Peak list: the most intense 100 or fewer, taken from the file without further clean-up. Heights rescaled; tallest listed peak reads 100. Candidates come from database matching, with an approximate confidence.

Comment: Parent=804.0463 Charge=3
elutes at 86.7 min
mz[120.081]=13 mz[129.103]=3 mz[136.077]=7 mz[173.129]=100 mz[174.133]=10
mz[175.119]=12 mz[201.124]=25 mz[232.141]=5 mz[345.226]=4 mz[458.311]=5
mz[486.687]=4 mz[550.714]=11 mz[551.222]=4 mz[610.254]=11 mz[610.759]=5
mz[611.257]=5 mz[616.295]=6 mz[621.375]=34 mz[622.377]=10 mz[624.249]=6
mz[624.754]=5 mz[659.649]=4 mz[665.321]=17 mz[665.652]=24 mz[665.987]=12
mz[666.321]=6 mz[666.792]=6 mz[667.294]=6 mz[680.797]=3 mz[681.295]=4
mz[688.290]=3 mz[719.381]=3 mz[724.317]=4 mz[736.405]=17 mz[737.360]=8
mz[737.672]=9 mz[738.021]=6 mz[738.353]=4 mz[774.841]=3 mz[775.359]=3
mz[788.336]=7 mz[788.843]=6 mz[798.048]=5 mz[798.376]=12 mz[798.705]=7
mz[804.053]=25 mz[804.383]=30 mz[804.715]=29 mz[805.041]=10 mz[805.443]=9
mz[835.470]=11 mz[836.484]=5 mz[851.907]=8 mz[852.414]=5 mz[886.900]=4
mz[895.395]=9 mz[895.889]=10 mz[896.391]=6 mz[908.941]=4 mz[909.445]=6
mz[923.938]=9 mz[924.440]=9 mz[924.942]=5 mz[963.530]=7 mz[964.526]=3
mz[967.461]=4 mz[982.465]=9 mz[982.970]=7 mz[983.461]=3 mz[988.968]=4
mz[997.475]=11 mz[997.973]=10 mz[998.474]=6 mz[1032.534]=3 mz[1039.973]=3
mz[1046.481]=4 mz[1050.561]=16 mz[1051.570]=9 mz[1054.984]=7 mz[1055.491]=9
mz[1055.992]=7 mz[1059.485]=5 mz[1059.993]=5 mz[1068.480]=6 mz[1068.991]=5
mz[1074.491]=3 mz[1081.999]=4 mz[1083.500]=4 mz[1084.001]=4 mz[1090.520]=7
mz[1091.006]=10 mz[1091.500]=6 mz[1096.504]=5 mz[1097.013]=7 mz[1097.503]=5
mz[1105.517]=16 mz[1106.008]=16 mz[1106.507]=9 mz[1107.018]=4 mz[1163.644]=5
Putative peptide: SITDFGSPEQFLSQVDYLLGR and a calcium ion in place of two protons (+37.947 Da), position not fixed by the fragments
Posterior probability: 90%
Close rivals: n/a
Peak identities: imm(F) = 120.08; imm(Y) = 136.08; a2 = 173.13; a2 isotope = 174.13; y1 = 175.12; b2 = 201.12; y2 = 232.14; y3 = 345.23; y4 = 458.31; y5 = 621.38; y5 isotope = 622.38; y6-NH3 = 719.38; y6 = 736.41; prec-H2O 3+ = 798.05; prec-NH3 3+ = 798.38; prec-NH3 3+ isotope = 798.71; prec 3+ = 804.05; prec 3+ isotope = 804.38; prec 3+ 2nd isotope = 804.72; y7 = 835.47; y14 2+ = 851.91; y14 2+ isotope = 852.41; y16 2+ = 923.94; y16 2+ isotope = 924.44; y16 2+ 2nd isotope = 924.94; y8 = 963.53; y8 isotope = 964.53; y17-NH3 2+ = 988.97; y17 2+ = 997.48; y17 2+ isotope = 997.97; y17 2+ 2nd isotope = 998.47; y18-NH3 2+ = 1046.48; y9 = 1050.56; y9 isotope = 1051.57; y18 2+ = 1054.98; y18 2+ isotope = 1055.49; y18 2+ 2nd isotope = 1055.99; y19-H2O 2+ = 1096.50; y19-H2O 2+ isotope = 1097.01; y19 2+ = 1105.52; y10 = 1163.64

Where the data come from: Proteins were digested with trypsin. Tandem mass spectra were obtained by HCD.